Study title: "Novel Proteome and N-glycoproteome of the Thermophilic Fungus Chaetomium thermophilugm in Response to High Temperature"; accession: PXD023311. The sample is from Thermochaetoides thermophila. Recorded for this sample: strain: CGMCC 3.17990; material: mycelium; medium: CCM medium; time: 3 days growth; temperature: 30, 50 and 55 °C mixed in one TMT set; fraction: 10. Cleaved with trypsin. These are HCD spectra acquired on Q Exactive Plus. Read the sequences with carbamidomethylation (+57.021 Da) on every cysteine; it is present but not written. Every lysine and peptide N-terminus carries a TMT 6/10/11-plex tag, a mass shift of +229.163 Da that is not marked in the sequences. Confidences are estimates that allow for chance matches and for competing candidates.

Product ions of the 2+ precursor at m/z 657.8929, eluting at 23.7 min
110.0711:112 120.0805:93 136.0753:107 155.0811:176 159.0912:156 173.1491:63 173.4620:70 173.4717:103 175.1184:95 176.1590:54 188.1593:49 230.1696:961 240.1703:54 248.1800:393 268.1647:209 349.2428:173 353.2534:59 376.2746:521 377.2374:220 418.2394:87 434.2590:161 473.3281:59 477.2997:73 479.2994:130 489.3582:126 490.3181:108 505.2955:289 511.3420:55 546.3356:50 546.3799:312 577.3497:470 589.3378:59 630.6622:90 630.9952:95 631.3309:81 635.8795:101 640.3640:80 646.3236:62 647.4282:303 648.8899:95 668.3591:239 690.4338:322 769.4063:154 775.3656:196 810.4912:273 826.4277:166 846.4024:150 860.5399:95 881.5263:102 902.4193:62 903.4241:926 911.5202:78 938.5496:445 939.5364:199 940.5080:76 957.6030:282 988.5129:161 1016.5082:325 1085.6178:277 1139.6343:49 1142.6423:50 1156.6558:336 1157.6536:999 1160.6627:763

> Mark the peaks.
376.27 [y_1] | 489.36 [y_2] | 546.38 [y_3] | 647.43 [y_4] | 810.49 [y_5] | 881.53 [y_6] | 938.55 [y_7] | 377.24 [b_1] | 434.26 [b_2] | 505.30 [b_3] | 668.36 [b_4] | 769.41 [b_5] | 826.43 [b_6] | 349.24 [a_1] | 477.30 [a_3] | 640.36 [a_4] | 648.89 [p-H2O++] | 120.08 [immonium F] | 136.08 [immonium Y] | 230.17 [whole tag]

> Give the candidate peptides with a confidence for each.
FGAYTGLK (confidence 99%)
Probable second peptide in the scan: EEGTEAGIPGIISNK/3 at m/z 658.37, with 490.32 [y_2] | 577.35 [y_3] | 646.32 [b_4] | 690.43 [y_4] | 775.37 [b_5] | 846.40 [b_6] | 860.54 [y_6] | 903.42 [b_7] | 1016.51 [b_8]